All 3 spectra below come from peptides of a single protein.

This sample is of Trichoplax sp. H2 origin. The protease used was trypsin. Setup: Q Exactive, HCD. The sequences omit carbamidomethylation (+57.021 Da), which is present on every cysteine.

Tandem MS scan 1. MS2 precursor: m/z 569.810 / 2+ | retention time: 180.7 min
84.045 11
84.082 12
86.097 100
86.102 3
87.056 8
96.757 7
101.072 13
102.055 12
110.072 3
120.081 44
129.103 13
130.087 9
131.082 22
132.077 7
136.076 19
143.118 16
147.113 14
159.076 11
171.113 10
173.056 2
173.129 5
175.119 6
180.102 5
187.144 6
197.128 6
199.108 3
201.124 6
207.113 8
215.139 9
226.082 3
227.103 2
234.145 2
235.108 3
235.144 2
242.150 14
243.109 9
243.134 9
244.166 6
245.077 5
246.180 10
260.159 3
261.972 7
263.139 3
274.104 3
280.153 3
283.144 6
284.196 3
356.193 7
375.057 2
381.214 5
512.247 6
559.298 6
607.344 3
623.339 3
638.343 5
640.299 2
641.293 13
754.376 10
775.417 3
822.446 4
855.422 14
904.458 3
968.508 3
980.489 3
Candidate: GLLTLEYSSR
Conf.: 0.99
Assignments:
84.045 11 imm E-H2O
84.082 12 none
86.097 100 imm L/I
86.102 3 none
87.056 8 none
96.757 7 none
101.072 13 none
102.055 12 imm E
110.072 3 none
120.081 44 none
129.103 13 none
130.087 9 none
131.082 22 none
132.077 7 none
136.076 19 imm Y
143.118 16 a2
147.113 14 none
159.076 11 none
171.113 10 b2
173.056 2 none
173.129 5 none
175.119 6 y1
180.102 5 none
187.144 6 none
197.128 6 none
199.108 3 none
201.124 6 none
207.113 8 none
215.139 9 none
226.082 3 none
227.103 2 none
234.145 2 none
235.108 3 none
235.144 2 none
242.150 14 none
243.109 9 none
243.134 9 none
244.166 6 none
245.077 5 none
246.180 10 none
260.159 3 none
261.972 7 none
263.139 3 none
274.104 3 none
280.153 3 none
283.144 6 none
284.196 3 b3
356.193 7 none
375.057 2 none
381.214 5 none
512.247 6 y4
559.298 6 none
607.344 3 none
623.339 3 none
638.343 5 none
640.299 2 none
641.293 13 y5
754.376 10 y6
775.417 3 none
822.446 4 none
855.422 14 y7
904.458 3 none
968.508 3 y8
980.489 3 none
Likely also present: SADELLEFSK (2+, m/z 569.79): y1 147.113, b2 159.076, y2 234.145, b3 274.104, y3 381.214, y5 623.339, y8 980.489

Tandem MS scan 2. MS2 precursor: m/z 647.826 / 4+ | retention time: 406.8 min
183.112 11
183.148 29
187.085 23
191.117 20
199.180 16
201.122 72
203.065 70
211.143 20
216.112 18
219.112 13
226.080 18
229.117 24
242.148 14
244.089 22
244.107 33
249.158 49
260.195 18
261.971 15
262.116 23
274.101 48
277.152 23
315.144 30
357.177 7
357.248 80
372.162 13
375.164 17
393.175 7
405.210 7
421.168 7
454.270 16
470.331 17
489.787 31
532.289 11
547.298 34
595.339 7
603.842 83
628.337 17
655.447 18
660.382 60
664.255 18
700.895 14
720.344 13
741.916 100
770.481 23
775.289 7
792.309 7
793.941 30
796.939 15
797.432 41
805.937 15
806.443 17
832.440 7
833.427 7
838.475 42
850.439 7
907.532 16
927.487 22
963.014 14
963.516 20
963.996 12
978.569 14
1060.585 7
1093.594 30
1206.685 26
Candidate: SDAFNEAGWQYILDAHDGKLPIK
Conf.: 0.99
Assignments:
183.112 11 none
183.148 29 int. LP-CO
187.085 23 none
191.117 20 int. AF-CO
199.180 16 none
201.122 72 int. LD-CO
203.065 70 b2
211.143 20 int. LP
216.112 18 int. GW-CO
219.112 13 int. AF
226.080 18 int. NE-H2O
229.117 24 int. LD
242.148 14 none
244.089 22 int. NE
244.107 33 int. GW
249.158 49 int. YI-CO
260.195 18 y2
261.971 15 none
262.116 23 int. FN
274.101 48 b3
277.152 23 int. YI
315.144 30 int. WQ
357.177 7 none
357.248 80 y3
372.162 13 int. GWQ
375.164 17 none
393.175 7 a4
405.210 7 int. QYI
421.168 7 b4
454.270 16 y8^2+
470.331 17 y4
489.787 31 y9^2+
532.289 11 none
547.298 34 y10^2+
595.339 7 none
603.842 83 y11^2+
628.337 17 none
655.447 18 y6
660.382 60 y12^2+
664.255 18 b6
700.895 14 none
720.344 13 none
741.916 100 y13^2+
770.481 23 none
775.289 7 b8-NH3
792.309 7 b8
793.941 30 none
796.939 15 y14-H2O^2+
797.432 41 y14-NH3^2+
805.937 15 y14^2+
806.443 17 y14^2+ iso1
832.440 7 none
833.427 7 none
838.475 42 none
850.439 7 none
907.532 16 y8
927.487 22 y16^2+
963.014 14 y17^2+
963.516 20 y17^2+ iso1
963.996 12 none
978.569 14 y9
1060.585 7 none
1093.594 30 y10
1206.685 26 y11

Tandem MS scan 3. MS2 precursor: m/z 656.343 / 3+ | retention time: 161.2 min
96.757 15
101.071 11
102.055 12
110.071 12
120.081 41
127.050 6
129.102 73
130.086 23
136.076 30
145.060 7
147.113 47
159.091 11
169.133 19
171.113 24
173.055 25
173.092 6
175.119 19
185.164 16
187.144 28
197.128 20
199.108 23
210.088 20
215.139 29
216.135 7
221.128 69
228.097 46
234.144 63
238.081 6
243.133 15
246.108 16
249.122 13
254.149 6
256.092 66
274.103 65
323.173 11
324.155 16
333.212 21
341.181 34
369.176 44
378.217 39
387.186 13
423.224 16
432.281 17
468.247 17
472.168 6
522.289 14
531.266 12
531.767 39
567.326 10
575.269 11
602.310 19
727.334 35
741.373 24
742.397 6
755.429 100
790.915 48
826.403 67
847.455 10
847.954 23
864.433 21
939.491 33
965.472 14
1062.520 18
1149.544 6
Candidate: DGTLVVRPDSGDPPEVVSK
Conf.: 0.99
Assignments:
96.757 15 none
101.071 11 none
102.055 12 imm E
110.071 12 none
120.081 41 none
127.050 6 none
129.102 73 y1-H2O
130.086 23 y1-NH3
136.076 30 none
145.060 7 a2
147.113 47 y1
159.091 11 none
169.133 19 none
171.113 24 none
173.055 25 b2
173.092 6 none
175.119 19 none
185.164 16 none
187.144 28 none
197.128 20 none
199.108 23 none
210.088 20 none
215.139 29 none
216.135 7 y2-H2O
221.128 69 none
228.097 46 none
234.144 63 y2
238.081 6 none
243.133 15 none
246.108 16 a3
249.122 13 none
254.149 6 none
256.092 66 b3-H2O
274.103 65 b3
323.173 11 none
324.155 16 int. PPE
333.212 21 y3
341.181 34 none
369.176 44 b4-H2O
378.217 39 y7^2+
387.186 13 b4
423.224 16 int. PPEV
432.281 17 y4
468.247 17 b5-H2O
472.168 6 int. PDSGD
522.289 14 int. PPEVV
531.266 12 none
531.767 39 none
567.326 10 none
575.269 11 none
602.310 19 none
727.334 35 none
741.373 24 none
742.397 6 none
755.429 100 y7
790.915 48 y15^2+
826.403 67 none
847.455 10 y16^2+
847.954 23 none
864.433 21 none
939.491 33 none
965.472 14 none
1062.520 18 none
1149.544 6 none

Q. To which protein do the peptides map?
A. Nicotinamide phosphoribosyltransferase (TRIADDRAFT_20412, B3RP13, Trichoplax adhaerens).

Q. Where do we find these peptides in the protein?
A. SDAFNEAGWQYILDAHDGKLPIK (82-104), DGTLVVRPDSGDPPEVVSK (290-308), GLLTLEYSSR (413-422).

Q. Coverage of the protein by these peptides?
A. Together they cover 52 out of 469 residues (11%).